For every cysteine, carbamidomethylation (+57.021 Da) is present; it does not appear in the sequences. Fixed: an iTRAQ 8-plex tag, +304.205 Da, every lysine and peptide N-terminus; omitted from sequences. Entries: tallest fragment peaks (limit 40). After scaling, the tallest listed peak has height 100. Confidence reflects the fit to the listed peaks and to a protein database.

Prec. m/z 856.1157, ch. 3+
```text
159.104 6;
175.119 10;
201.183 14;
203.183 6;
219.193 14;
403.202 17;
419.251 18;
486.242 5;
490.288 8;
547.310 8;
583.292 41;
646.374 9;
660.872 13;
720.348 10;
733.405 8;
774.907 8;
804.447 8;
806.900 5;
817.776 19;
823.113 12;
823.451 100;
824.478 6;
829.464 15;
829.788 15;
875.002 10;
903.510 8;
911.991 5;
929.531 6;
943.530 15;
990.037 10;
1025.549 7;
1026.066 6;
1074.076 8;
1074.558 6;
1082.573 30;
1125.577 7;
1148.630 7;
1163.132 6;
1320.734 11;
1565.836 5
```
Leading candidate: NAGVSAVSASPAKHPT[+79.9663]GGNR - high, 99%
Calculated mass: 2565.3274 Da
Error: -0.8 ppm
Measured neutral mass: 2565.325 Da
Stretches of unproven order: S8-S10, P11-K13, P15-T16, G17-N19
Assigned peaks:
175.119 → y1
403.202 → y4
419.251 → b1
486.242 → y5-H3PO4
490.288 → b2
547.310 → b3
583.292 → y6-H3PO4
646.374 → b4
660.872 → y10-H3PO4++
720.348 → y7-H3PO4
733.405 → b5
804.447 → b6
823.451 → p-H3PO4+++
875.002 → b13++
903.510 → b7
911.991 → y16-H3PO4++
943.530 → b14++
990.037 → y18-H3PO4++
1025.549 → y19-H3PO4++
1026.066 → y19-H3PO4++ 13C
1074.558 → y19++
1082.573 → b16++
1148.630 → b10
1320.734 → y10-H3PO4
1565.836 → y13-H3PO4

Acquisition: Sample origin: Phaeodactylum tricornutum. Instrument for these spectra: LTQ Orbitrap Velos.